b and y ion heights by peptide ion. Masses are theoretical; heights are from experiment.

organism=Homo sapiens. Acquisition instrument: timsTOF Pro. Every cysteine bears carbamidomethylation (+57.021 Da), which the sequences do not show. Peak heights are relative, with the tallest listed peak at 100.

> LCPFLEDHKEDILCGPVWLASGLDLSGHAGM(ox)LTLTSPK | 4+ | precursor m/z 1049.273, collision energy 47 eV
* {"mz": 244.1656, "i": 39} "y2"
* {"mz": 274.1220, "i": 48} "b2"
* {"mz": 331.1976, "i": 40} "y3"
* {"mz": 371.1747, "i": 38} "b3"
* {"mz": 432.2453, "i": 77} "y4"
* {"mz": 518.2432, "i": 37} "b4"
* {"mz": 545.3293, "i": 49} "y5"
* {"mz": 631.3272, "i": 7} "b5"
* {"mz": 646.3770, "i": 40} "y6"
* {"mz": 658.3373, "i": 48} "y13^2"
* {"mz": 692.8137, "i": 40} "b11^2"
* {"mz": 714.8794, "i": 53} "y14^2"
* {"mz": 749.3558, "i": 46} "b12^2"
* {"mz": 759.4611, "i": 30} "y7"
* {"mz": 760.3698, "i": 18} "b6"
* {"mz": 857.4456, "i": 28} "y17^2"
* {"mz": 875.3968, "i": 33} "b7"
* {"mz": 885.9131, "i": 45} "b14^2"
* {"mz": 900.9617, "i": 27} "y18^2"
* {"mz": 906.4965, "i": 15} "y8"
* {"mz": 914.4238, "i": 37} "b15^2"
* {"mz": 936.4802, "i": 100} "y19^2"
* {"mz": 993.0222, "i": 53} "y20^2"
* {"mz": 1012.4557, "i": 8} "b8"
* {"mz": 1012.4844, "i": 42} "b17^2"
* {"mz": 1034.5551, "i": 34} "y10"
* {"mz": 1086.0619, "i": 30} "y21^2"
* {"mz": 1105.5240, "i": 84} "b18^2"
* {"mz": 1140.5507, "i": 8} "b9"
* {"mz": 1171.6140, "i": 8} "y11"
* {"mz": 1292.6486, "i": 22} "y25^2"
* {"mz": 1315.6675, "i": 39} "y13"
* {"mz": 1383.6670, "i": 19} "b24^2"
* {"mz": 1463.2461, "i": 52} "y28^2"
* {"mz": 1610.7883, "i": 10} "b13"

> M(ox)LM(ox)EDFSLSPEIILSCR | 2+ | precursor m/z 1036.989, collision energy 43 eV
* {"mz": 335.1496, "i": 58} "y2"
* {"mz": 408.1621, "i": 29} "b3"
* {"mz": 422.1816, "i": 79} "y3"
* {"mz": 535.2657, "i": 100} "y4"
* {"mz": 537.2047, "i": 96} "b4"
* {"mz": 648.3497, "i": 62} "y5"
* {"mz": 652.2317, "i": 33} "b5"
* {"mz": 761.4338, "i": 36} "y6"
* {"mz": 799.3001, "i": 72} "b6"
* {"mz": 886.3321, "i": 43} "b7"
* {"mz": 987.5292, "i": 93} "y8"
* {"mz": 999.4162, "i": 15} "b8"
* {"mz": 1074.5612, "i": 78} "y9"
* {"mz": 1086.4482, "i": 43} "b9"
* {"mz": 1187.6453, "i": 38} "y10"
* {"mz": 1274.6772, "i": 79} "y11"
* {"mz": 1536.7727, "i": 15} "y13"
* {"mz": 1665.8153, "i": 17} "y14"

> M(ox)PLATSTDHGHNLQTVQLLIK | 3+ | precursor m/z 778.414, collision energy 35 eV
* {"mz": 245.0954, "i": 34} "b2"
* {"mz": 260.1969, "i": 50} "y2"
* {"mz": 358.1795, "i": 77} "b3"
* {"mz": 373.2809, "i": 24} "y3"
* {"mz": 429.2166, "i": 45} "b4"
* {"mz": 471.8028, "i": 19} "y8^2"
* {"mz": 485.7186, "i": 34} "b9^2"
* {"mz": 486.3650, "i": 30} "y4"
* {"mz": 514.2293, "i": 21} "b10^2"
* {"mz": 530.2643, "i": 22} "b5"
* {"mz": 582.7587, "i": 13} "b11^2"
* {"mz": 585.3663, "i": 18} "y10^2"
* {"mz": 614.4236, "i": 27} "y5"
* {"mz": 617.2963, "i": 32} "b6"
* {"mz": 639.7802, "i": 42} "b12^2"
* {"mz": 653.8957, "i": 33} "y11^2"
* {"mz": 682.4064, "i": 37} "y12^2"
* {"mz": 696.3223, "i": 26} "b13^2"
* {"mz": 713.4920, "i": 29} "y6"
* {"mz": 718.3440, "i": 7} "b7"
* {"mz": 750.9359, "i": 37} "y13^2"
* {"mz": 760.3516, "i": 27} "b14^2"
* {"mz": 808.4494, "i": 18} "y14^2"
* {"mz": 810.8754, "i": 27} "b15^2"
* {"mz": 814.5397, "i": 30} "y7"
* {"mz": 833.3710, "i": 42} "b8"
* {"mz": 858.9732, "i": 35} "y15^2"
* {"mz": 860.4096, "i": 39} "b16^2"
* {"mz": 902.4892, "i": 56} "y16^2"
* {"mz": 924.4389, "i": 14} "b17^2"
* {"mz": 942.5983, "i": 42} "y8"
* {"mz": 953.0131, "i": 91} "y17^2"
* {"mz": 970.4299, "i": 21} "b9"
* {"mz": 980.9809, "i": 30} "b18^2"
* {"mz": 988.5316, "i": 100} "y18^2"
* {"mz": 1027.4513, "i": 16} "b10"
* {"mz": 1037.5229, "i": 27} "b19^2"
* {"mz": 1045.0736, "i": 49} "y19^2"
* {"mz": 1055.6823, "i": 13} "y9"
* {"mz": 1093.6000, "i": 42} "y20^2"
* {"mz": 1094.0649, "i": 22} "b20^2"
* {"mz": 1169.7252, "i": 14} "y10"
* {"mz": 1306.7842, "i": 9} "y11"
* {"mz": 1363.8057, "i": 16} "y12"

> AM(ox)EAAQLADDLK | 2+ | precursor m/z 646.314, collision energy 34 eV
* {"mz": 219.0798, "i": 35} "b2"
* {"mz": 260.1969, "i": 53} "y2"
* {"mz": 348.1224, "i": 100} "b3"
* {"mz": 375.2238, "i": 32} "y3"
* {"mz": 419.1595, "i": 64} "b4"
* {"mz": 490.1966, "i": 44} "b5"
* {"mz": 490.2508, "i": 86} "y4"
* {"mz": 561.2878, "i": 48} "y5"
* {"mz": 618.2552, "i": 45} "b6"
* {"mz": 674.3719, "i": 30} "y6"
* {"mz": 731.3392, "i": 29} "b7"
* {"mz": 802.3763, "i": 61} "b8"
* {"mz": 802.4305, "i": 45} "y7"
* {"mz": 873.4677, "i": 45} "y8"
* {"mz": 944.5048, "i": 8} "y9"
* {"mz": 1073.5474, "i": 45} "y10"

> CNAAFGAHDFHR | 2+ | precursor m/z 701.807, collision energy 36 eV
* {"mz": 275.0808, "i": 40} "b2"
* {"mz": 312.1779, "i": 48} "y2"
* {"mz": 346.1180, "i": 100} "b3"
* {"mz": 417.1551, "i": 31} "b4"
* {"mz": 459.2463, "i": 58} "y3"
* {"mz": 574.2732, "i": 19} "y4"
* {"mz": 711.3322, "i": 34} "y5"
* {"mz": 782.3693, "i": 49} "y6"
* {"mz": 839.3907, "i": 44} "y7"
* {"mz": 986.4591, "i": 38} "y8"
* {"mz": 1057.4962, "i": 57} "y9"
* {"mz": 1128.5333, "i": 8} "y10"
* {"mz": 1228.4952, "i": 8} "b11"

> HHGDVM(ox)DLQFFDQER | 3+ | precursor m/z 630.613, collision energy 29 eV
* {"mz": 224.0904, "i": 40} "b4^2"
* {"mz": 275.1251, "i": 16} "b2"
* {"mz": 347.1423, "i": 47} "b6^2"
* {"mz": 347.6614, "i": 6} "y5^2"
* {"mz": 404.6558, "i": 59} "b7^2"
* {"mz": 421.1956, "i": 43} "y6^2"
* {"mz": 432.2201, "i": 30} "y3"
* {"mz": 447.1735, "i": 30} "b4"
* {"mz": 461.1978, "i": 62} "b8^2"
* {"mz": 485.2249, "i": 44} "y7^2"
* {"mz": 525.2271, "i": 37} "b9^2"
* {"mz": 546.2419, "i": 45} "b5"
* {"mz": 547.2471, "i": 100} "y4"
* {"mz": 598.7613, "i": 42} "b10^2"
* {"mz": 599.2804, "i": 45} "y9^2"
* {"mz": 672.7981, "i": 29} "y10^2"
* {"mz": 693.2773, "i": 34} "b6"
* {"mz": 694.3155, "i": 58} "y5"
* {"mz": 808.3043, "i": 77} "b7"
* {"mz": 841.3839, "i": 97} "y6"
* {"mz": 921.3883, "i": 49} "b8"
* {"mz": 969.4424, "i": 54} "y7"
* {"mz": 1049.4469, "i": 27} "b9"
* {"mz": 1197.5535, "i": 34} "y9"

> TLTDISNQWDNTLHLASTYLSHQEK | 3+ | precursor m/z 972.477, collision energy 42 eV
* {"mz": 215.1390, "i": 42} "b2"
* {"mz": 316.1867, "i": 42} "b3"
* {"mz": 404.2140, "i": 42} "y3"
* {"mz": 431.2137, "i": 74} "b4"
* {"mz": 541.2729, "i": 26} "y4"
* {"mz": 544.2977, "i": 67} "b5"
* {"mz": 546.7697, "i": 74} "y9^2"
* {"mz": 582.2882, "i": 54} "y10^2"
* {"mz": 628.3049, "i": 26} "y5"
* {"mz": 631.3297, "i": 34} "b6"
* {"mz": 707.3597, "i": 60} "y12^2"
* {"mz": 741.3890, "i": 37} "y6"
* {"mz": 745.3727, "i": 9} "b7"
* {"mz": 871.4470, "i": 64} "y15^2"
* {"mz": 873.4312, "i": 33} "b8"
* {"mz": 876.9312, "i": 32} "b15^2"
* {"mz": 904.4523, "i": 28} "y7"
* {"mz": 928.9605, "i": 30} "y16^2"
* {"mz": 955.9658, "i": 8} "b17^2"
* {"mz": 1005.5000, "i": 49} "y8"
* {"mz": 1006.4896, "i": 18} "b18^2"
* {"mz": 1022.0002, "i": 70} "y17^2"
* {"mz": 1086.0294, "i": 20} "y18^2"
* {"mz": 1092.5320, "i": 18} "y9"
* {"mz": 1143.0509, "i": 61} "y19^2"
* {"mz": 1144.5634, "i": 51} "b20^2"
* {"mz": 1163.5691, "i": 26} "y10"
* {"mz": 1186.5669, "i": 100} "y20^2"
* {"mz": 1188.0793, "i": 18} "b21^2"
* {"mz": 1243.1090, "i": 45} "y21^2"
* {"mz": 1256.6088, "i": 29} "b22^2"
* {"mz": 1276.6532, "i": 15} "y11"
* {"mz": 1300.6224, "i": 7} "y22^2"
* {"mz": 1351.1462, "i": 83} "y23^2"

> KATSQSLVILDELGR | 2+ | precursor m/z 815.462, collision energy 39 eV
* {"mz": 301.1870, "i": 9} "b3"
* {"mz": 345.2245, "i": 8} "y3"
* {"mz": 388.2191, "i": 4} "b4"
* {"mz": 474.2671, "i": 12} "y4"
* {"mz": 516.2776, "i": 5} "b5"
* {"mz": 589.2940, "i": 7} "y5"
* {"mz": 603.3097, "i": 7} "b6"
* {"mz": 702.3781, "i": 7} "y6"
* {"mz": 716.3937, "i": 8} "b7"
* {"mz": 815.4622, "i": 100} "y7"
* {"mz": 914.5306, "i": 6} "y8"
* {"mz": 928.5462, "i": 4} "b9"
* {"mz": 1027.6146, "i": 3} "y9"
* {"mz": 1041.6302, "i": 1} "b10"
* {"mz": 1114.6466, "i": 5} "y10"
* {"mz": 1156.6572, "i": 1} "b11"
* {"mz": 1242.7052, "i": 1} "y11"
* {"mz": 1329.7373, "i": 4} "y12"
* {"mz": 1430.7849, "i": 1} "y13"
* {"mz": 1501.8220, "i": 4} "y14"

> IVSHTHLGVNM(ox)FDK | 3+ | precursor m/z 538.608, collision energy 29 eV
* {"mz": 262.1397, "i": 35} "y2"
* {"mz": 338.1823, "i": 23} "b6^2"
* {"mz": 409.2082, "i": 43} "y3"
* {"mz": 437.2507, "i": 32} "b4"
* {"mz": 472.7693, "i": 47} "b9^2"
* {"mz": 538.2984, "i": 60} "b5"
* {"mz": 538.7633, "i": 25} "y9^2"
* {"mz": 556.2436, "i": 64} "y4"
* {"mz": 589.2872, "i": 43} "y10^2"
* {"mz": 603.3084, "i": 38} "b11^2"
* {"mz": 657.8166, "i": 31} "y11^2"
* {"mz": 670.2865, "i": 26} "y5"
* {"mz": 675.3573, "i": 37} "b6"
* {"mz": 701.3326, "i": 100} "y12^2"
* {"mz": 734.3561, "i": 33} "b13^2"
* {"mz": 750.8668, "i": 70} "y13^2"
* {"mz": 788.4413, "i": 20} "b7"
* {"mz": 826.3763, "i": 7} "y7"
* {"mz": 845.4628, "i": 16} "b8"
* {"mz": 1058.5741, "i": 20} "b10"
* {"mz": 1076.5193, "i": 48} "y9"
* {"mz": 1177.5670, "i": 27} "y10"

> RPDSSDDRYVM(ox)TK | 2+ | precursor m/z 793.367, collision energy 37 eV
* {"mz": 254.1611, "i": 51} "b2"
* {"mz": 369.1881, "i": 44} "b3"
* {"mz": 657.3276, "i": 40} "y5"
* {"mz": 658.2791, "i": 100} "b6"
* {"mz": 773.3060, "i": 47} "b7"
* {"mz": 813.4287, "i": 24} "y6"
* {"mz": 928.4557, "i": 11} "y7"
* {"mz": 929.4072, "i": 22} "b8"
* {"mz": 1217.5466, "i": 39} "y10"

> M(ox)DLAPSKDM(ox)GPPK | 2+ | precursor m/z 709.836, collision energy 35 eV
* {"mz": 244.1656, "i": 45} "y2"
* {"mz": 263.0696, "i": 75} "b2"
* {"mz": 341.2183, "i": 78} "y3"
* {"mz": 376.1537, "i": 100} "b3"
* {"mz": 398.2398, "i": 36} "y4"
* {"mz": 447.1908, "i": 70} "b4"
* {"mz": 545.2752, "i": 24} "y5"
* {"mz": 660.3021, "i": 35} "y6"
* {"mz": 788.3971, "i": 29} "y7"
* {"mz": 874.3975, "i": 35} "b8"
* {"mz": 875.4291, "i": 12} "y8"
* {"mz": 972.4819, "i": 59} "y9"
* {"mz": 1043.5190, "i": 41} "y10"
* {"mz": 1078.4543, "i": 43} "b10"
* {"mz": 1156.6030, "i": 20} "y11"

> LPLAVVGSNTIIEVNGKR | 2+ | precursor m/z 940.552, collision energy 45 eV
* {"mz": 211.1441, "i": 30} "b2"
* {"mz": 324.2282, "i": 20} "b3"
* {"mz": 360.2354, "i": 54} "y3"
* {"mz": 395.2653, "i": 45} "b4"
* {"mz": 474.2783, "i": 43} "y4"
* {"mz": 494.3337, "i": 100} "b5"
* {"mz": 573.3467, "i": 27} "y5"
* {"mz": 593.4021, "i": 88} "b6"
* {"mz": 650.4236, "i": 56} "b7"
* {"mz": 702.3893, "i": 20} "y6"
* {"mz": 737.4556, "i": 35} "b8"
* {"mz": 815.4734, "i": 22} "y7"
* {"mz": 851.4985, "i": 40} "b9"
* {"mz": 928.5574, "i": 44} "y8"
* {"mz": 1029.6051, "i": 28} "y9"
* {"mz": 1143.6481, "i": 23} "y10"
* {"mz": 1230.6801, "i": 22} "y11"
* {"mz": 1287.7015, "i": 26} "y12"
* {"mz": 1386.7699, "i": 41} "y13"
* {"mz": 1485.8384, "i": 9} "y14"

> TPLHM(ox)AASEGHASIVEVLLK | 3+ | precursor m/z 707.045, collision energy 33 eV
* {"mz": 260.1969, "i": 13} "y2"
* {"mz": 312.1918, "i": 41} "b3"
* {"mz": 373.2809, "i": 33} "y3"
* {"mz": 413.1998, "i": 21} "b8^2"
* {"mz": 449.2507, "i": 29} "b4"
* {"mz": 472.3493, "i": 28} "y4"
* {"mz": 506.2318, "i": 10} "b10^2"
* {"mz": 554.8398, "i": 47} "y10^2"
* {"mz": 574.7613, "i": 51} "b11^2"
* {"mz": 583.3506, "i": 41} "y11^2"
* {"mz": 596.2861, "i": 18} "b5"
* {"mz": 601.3920, "i": 19} "y5"
* {"mz": 610.2798, "i": 100} "b12^2"
* {"mz": 647.8719, "i": 26} "y12^2"
* {"mz": 653.7959, "i": 22} "b13^2"
* {"mz": 667.3232, "i": 53} "b6"
* {"mz": 691.3879, "i": 24} "y13^2"
* {"mz": 700.4603, "i": 29} "y6"
* {"mz": 710.3379, "i": 30} "b14^2"
* {"mz": 726.9065, "i": 26} "y14^2"
* {"mz": 738.3604, "i": 20} "b7"
* {"mz": 759.8721, "i": 55} "b15^2"
* {"mz": 762.4250, "i": 32} "y15^2"
* {"mz": 813.5444, "i": 50} "y7"
* {"mz": 824.3934, "i": 42} "b16^2"
* {"mz": 825.3923, "i": 14} "b8"
* {"mz": 835.9427, "i": 40} "y16^2"
* {"mz": 873.9276, "i": 36} "b17^2"
* {"mz": 900.5764, "i": 37} "y8"
* {"mz": 904.4722, "i": 40} "y17^2"
* {"mz": 930.4697, "i": 23} "b18^2"
* {"mz": 954.4349, "i": 65} "b9"
* {"mz": 961.0142, "i": 25} "y18^2"
* {"mz": 971.6136, "i": 28} "y9"
* {"mz": 987.0117, "i": 23} "b19^2"
* {"mz": 1009.5406, "i": 5} "y19^2"
* {"mz": 1011.4564, "i": 14} "b10"
* {"mz": 1165.6940, "i": 5} "y11"
* {"mz": 1219.5525, "i": 20} "b12"